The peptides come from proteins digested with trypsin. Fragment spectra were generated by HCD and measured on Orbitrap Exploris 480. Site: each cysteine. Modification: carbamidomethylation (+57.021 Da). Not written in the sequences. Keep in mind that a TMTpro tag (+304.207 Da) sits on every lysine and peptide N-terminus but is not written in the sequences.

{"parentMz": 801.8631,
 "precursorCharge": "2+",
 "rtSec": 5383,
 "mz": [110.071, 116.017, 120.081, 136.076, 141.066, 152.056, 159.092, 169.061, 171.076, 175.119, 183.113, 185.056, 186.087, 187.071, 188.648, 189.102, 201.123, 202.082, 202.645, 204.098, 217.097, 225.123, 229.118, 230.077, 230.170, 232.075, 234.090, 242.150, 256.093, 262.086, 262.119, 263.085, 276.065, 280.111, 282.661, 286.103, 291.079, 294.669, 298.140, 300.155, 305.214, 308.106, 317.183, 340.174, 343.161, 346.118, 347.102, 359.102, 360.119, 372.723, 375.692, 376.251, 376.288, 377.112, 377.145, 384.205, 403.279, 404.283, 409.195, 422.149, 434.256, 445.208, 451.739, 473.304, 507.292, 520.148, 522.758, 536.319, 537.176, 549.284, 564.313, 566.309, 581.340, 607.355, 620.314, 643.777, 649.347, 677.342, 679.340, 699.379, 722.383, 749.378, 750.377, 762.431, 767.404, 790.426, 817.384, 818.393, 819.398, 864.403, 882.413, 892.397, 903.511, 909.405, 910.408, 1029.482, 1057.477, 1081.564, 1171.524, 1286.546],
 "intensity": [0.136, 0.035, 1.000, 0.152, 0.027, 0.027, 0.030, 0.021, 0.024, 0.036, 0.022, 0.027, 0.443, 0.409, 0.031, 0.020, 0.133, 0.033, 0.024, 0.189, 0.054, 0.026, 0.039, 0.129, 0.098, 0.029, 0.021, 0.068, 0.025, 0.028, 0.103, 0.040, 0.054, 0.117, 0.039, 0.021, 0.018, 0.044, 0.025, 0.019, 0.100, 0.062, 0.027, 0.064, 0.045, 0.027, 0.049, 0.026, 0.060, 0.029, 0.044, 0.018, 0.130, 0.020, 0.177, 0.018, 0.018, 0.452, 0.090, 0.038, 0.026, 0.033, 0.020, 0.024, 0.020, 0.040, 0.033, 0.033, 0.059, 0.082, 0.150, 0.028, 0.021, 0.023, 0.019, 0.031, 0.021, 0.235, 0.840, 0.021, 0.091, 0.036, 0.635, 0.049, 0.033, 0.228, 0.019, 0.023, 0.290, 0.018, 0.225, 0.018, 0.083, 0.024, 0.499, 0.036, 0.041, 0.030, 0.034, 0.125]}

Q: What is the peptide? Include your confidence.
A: VCDACFNDLQG - 0.99

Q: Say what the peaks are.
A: 204.10 is y2 | 317.18 is y3 | 404.28 is b1 | 564.31 is b2 | 679.34 is b3 | 750.38 is b4 | 910.41 is b5 | 1057.48 is b6 | 1171.52 is b7 | 1286.55 is b8 | 186.09 is y2-H2O | 187.07 is y2-NH3 | 300.16 is y3-NH3 | 892.40 is b5-H2O | 376.29 is a1 | 536.32 is a2 | 722.38 is a4 | 882.41 is a5 | 1029.48 is a6 | 201.12 is internal DL-CO | 202.08 is internal ND-CO | 229.12 is internal DL | 230.08 is internal ND | 232.08 is internal AC | 242.15 is internal LQ | 262.12 is internal FN | 276.07 is internal CD | 280.11 is internal CF-CO | 308.11 is internal CF | 343.16 is internal NDL | 347.10 is internal CDA | 377.15 is internal FND | 422.15 is internal CFN | 537.18 is internal CFND | 120.08 is F immonium | 305.21 is whole tag

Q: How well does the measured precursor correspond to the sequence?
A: m/z calculated: 801.8642. Resulting error: -1.4 ppm.

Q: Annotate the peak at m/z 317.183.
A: m/z 317.183 represents y3, namely the last 3 residues (LQG), charge 1+.